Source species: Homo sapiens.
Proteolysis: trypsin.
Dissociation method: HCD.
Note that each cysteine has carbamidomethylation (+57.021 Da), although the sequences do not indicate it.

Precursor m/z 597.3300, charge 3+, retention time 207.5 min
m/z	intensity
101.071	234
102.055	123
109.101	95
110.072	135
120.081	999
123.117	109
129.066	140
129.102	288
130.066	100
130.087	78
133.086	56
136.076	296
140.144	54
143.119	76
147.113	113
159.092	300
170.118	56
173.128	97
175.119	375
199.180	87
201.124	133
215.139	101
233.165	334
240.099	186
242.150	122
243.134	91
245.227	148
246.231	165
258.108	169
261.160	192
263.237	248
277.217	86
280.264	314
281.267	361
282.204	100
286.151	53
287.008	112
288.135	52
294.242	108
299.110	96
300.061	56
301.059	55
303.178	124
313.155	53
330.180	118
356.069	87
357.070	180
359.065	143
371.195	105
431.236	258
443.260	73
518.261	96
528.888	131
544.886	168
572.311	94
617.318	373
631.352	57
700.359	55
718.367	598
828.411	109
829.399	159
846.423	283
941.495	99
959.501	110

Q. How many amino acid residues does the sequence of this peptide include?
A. The peptide is 14 residues long.

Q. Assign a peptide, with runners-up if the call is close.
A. FLEQLSILQTWQQR
Confidence: 0.90

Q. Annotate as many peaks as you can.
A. y_1 = 175.119; y_2 = 303.178; y_3 = 431.236; y_4 = 617.318; y_6 = 846.423; y_7 = 959.501; b_2 = 261.160; b_4 = 518.261; b_5 = 631.352; y_2-NH3 = 286.151; y_6-H2O = 828.411; y_6-NH3 = 829.399; y_7-H2O = 941.495; a_2 = 233.165; int LS-CO = 173.128; int LS = 201.124; int LE-CO = 215.139; int EQ-H2O = 240.099; int QL = 242.150; int LE = 243.134; int EQ = 258.108; int TW = 288.135; int LEQ = 371.195; imm Q = 101.071; imm E = 102.055; imm F = 120.081; imm W = 159.092